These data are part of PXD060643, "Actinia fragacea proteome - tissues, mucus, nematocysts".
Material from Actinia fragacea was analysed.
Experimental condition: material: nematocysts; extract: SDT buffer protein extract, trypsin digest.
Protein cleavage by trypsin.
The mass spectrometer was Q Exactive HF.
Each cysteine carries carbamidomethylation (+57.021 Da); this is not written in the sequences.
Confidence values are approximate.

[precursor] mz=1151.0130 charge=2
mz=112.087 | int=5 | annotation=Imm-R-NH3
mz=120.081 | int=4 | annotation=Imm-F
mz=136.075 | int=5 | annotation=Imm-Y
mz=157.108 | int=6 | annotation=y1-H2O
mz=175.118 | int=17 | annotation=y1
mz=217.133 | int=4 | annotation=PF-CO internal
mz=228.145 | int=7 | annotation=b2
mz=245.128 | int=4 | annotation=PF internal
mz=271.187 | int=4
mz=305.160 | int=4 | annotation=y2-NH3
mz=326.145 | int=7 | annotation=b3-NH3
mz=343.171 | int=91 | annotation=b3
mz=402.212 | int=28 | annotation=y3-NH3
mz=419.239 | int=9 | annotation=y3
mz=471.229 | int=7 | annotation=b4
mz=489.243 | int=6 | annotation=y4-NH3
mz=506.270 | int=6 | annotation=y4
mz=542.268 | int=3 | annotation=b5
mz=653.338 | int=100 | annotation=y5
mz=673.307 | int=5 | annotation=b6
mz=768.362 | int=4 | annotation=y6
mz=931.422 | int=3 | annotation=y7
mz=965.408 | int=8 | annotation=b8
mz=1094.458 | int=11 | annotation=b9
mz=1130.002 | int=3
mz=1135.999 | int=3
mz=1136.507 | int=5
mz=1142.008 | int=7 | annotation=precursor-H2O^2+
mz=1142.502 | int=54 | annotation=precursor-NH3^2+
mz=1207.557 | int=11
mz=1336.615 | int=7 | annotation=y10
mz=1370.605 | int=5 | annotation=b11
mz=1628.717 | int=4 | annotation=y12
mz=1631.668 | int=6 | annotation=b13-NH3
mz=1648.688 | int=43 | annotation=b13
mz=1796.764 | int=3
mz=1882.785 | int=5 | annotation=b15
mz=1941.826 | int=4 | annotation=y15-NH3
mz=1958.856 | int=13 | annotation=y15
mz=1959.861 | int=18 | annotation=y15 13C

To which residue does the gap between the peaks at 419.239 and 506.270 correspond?
The peaks are 87.031 apart, matching serine (S) with residue mass 87.032.

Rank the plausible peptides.
RADQAMYEELYYDFSPFR
Confidence: 99%
Close rivals: none found

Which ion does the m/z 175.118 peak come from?
Ion: y1. m/z: 175.118. Corresponds to the last residue (R), charge 1+.

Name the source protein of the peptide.
DELTA-actitoxin-Afr1c (A0A515MEN7), residues 127 to 144.